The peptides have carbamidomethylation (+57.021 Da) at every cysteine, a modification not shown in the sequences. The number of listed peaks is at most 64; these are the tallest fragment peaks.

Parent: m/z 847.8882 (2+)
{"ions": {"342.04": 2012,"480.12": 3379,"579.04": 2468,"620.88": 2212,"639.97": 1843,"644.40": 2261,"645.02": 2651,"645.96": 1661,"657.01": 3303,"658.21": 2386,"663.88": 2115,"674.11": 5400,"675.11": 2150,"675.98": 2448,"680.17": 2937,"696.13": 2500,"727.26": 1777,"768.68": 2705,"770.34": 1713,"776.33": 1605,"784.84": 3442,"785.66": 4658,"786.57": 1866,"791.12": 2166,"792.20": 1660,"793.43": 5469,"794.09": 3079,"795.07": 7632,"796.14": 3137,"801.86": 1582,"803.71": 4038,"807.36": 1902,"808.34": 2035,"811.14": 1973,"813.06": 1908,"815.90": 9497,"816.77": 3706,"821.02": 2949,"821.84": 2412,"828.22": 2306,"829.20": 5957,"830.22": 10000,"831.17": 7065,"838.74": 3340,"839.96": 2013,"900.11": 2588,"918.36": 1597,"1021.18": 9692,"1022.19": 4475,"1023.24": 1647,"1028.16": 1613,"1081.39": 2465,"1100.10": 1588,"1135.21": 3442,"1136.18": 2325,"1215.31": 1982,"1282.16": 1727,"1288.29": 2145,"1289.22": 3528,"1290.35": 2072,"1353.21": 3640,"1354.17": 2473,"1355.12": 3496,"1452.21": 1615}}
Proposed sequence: NQVAM[Oxidation]NPEN[Deamidated]TVFDAK
Match probability: 0.85
Alternatives: NQVAM[Oxidation]N[Deamidated]PENTVFDAK (confidence 0.10)
These differ only in where the modification sits.
Mods: oxidation on M5 and deamidation on N9
Formula: C71H111N19O27S
Calculated monoisotopic mass: 1693.7618 Da
Precursor error: +0.1 ppm
Share of listed intensity explained: 35%
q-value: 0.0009
Measured neutral mass: 1693.762 Da
Stretches of unproven order: N1-Q2, P7-E8, F12-K15
Peaks accounted for, assuming the first: 1021.18 y9 | 795.07 y7 | 674.11 b6 | 1022.19 y9 isotope | 1353.21 y12 | 1135.21 y10 | 480.12 y4 | 838.74 precursor-H2O 2+ | 657.01 b6-NH3 | 796.14 y7 isotope | 680.17 y6 | 900.11 b8 | 1354.17 y12 isotope | 579.04 y5 | 1136.18 y10 isotope | 675.11 b6 isotope | 342.04 b3 | 1215.31 b11 | 1282.16 y11 | 1452.21 y13

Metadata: The protein sample was treated with trypsin for digestion. Fragmentation used: CID. Expect fragment mass errors of up to 0.5 m/z.